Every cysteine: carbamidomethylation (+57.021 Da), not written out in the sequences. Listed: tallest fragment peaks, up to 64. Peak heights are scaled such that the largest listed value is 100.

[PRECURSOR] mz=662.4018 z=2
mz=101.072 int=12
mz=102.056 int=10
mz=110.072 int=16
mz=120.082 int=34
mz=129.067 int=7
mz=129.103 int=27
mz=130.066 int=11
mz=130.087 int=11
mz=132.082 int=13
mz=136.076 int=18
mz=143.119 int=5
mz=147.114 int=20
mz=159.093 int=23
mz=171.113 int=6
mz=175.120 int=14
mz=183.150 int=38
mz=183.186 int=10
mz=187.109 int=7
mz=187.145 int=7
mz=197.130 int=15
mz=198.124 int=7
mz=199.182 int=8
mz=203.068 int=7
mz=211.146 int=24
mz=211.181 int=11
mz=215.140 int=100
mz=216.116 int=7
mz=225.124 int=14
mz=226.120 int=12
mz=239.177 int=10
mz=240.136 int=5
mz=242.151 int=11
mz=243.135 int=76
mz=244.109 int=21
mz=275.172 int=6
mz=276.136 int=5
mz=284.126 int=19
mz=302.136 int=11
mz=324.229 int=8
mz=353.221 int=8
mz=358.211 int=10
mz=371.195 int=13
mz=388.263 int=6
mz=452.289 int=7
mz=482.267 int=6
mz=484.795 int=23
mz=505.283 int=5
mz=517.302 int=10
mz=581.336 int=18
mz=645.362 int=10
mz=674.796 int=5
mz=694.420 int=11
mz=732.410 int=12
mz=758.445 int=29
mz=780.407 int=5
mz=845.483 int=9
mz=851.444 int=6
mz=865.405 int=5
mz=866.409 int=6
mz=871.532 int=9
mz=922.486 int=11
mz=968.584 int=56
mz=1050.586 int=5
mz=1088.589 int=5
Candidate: EIIPILQEIQK (0.99)
Mods: none
Elemental formula: C61H106N14O18
Theoretical neutral mass: 1322.7810 Da
Source protein: Presequence protease, mitochondrial (CYM1, Q5A301)
Precursor neutral mass: 1322.789 Da
Order not fixed by the main ion series: E1-I2, E8-I9
Peaks accounted for:
- 101.072: imm Q
- 102.056: a1
- 129.103: y1-H2O
- 130.087: y1-NH3
- 147.114: y1
- 215.140: a2
- 225.124: b2-H2O
- 243.135: b2
- 275.172: y2
- 324.229: IIP internal
- 371.195: LQE internal
- 452.289: PILQ internal
- 484.795: y8 2+
- 517.302: y4
- 581.336: PILQE internal
- 645.362: y5
- 694.420: PILQEI internal
- 758.445: y6
- 871.532: y7
- 968.584: y8

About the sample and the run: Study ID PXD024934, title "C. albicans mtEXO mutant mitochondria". Origin (species): Candida albicans. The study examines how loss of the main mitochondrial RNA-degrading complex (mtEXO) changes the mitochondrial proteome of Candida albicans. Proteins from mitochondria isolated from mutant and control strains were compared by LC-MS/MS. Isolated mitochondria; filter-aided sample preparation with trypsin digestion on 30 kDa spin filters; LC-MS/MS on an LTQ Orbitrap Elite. Recorded for this sample: material: isolated mitochondria; extract: FASP trypsin digest. Enzyme: trypsin. The mass spectrometer used was LTQ Orbitrap Elite, with HCD as the fragmentation method.